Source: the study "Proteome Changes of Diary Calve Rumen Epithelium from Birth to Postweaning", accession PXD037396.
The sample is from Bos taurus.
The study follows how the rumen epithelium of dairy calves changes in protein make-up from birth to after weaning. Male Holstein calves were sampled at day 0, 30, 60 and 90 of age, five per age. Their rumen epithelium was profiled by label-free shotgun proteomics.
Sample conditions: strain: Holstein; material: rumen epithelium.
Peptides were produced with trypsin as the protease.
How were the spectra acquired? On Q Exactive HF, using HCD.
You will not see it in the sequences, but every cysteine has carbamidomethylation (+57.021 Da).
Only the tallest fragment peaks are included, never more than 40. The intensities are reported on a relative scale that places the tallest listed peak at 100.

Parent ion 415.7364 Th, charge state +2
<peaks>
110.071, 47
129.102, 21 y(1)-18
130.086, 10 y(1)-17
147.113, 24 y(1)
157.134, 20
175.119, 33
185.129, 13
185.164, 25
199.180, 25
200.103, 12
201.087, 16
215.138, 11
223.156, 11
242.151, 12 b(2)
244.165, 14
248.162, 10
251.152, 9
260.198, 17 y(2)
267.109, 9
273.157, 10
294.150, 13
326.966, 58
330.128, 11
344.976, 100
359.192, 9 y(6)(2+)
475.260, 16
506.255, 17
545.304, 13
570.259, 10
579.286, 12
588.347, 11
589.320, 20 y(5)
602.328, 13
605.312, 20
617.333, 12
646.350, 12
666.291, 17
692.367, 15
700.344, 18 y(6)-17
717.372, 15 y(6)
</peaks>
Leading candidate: LQEAELK
Estimated confidence: more likely than not
Not ruled out: IAEQELK (less likely)
The evidence is split between these peptides.
Observed mass: 829.458 Da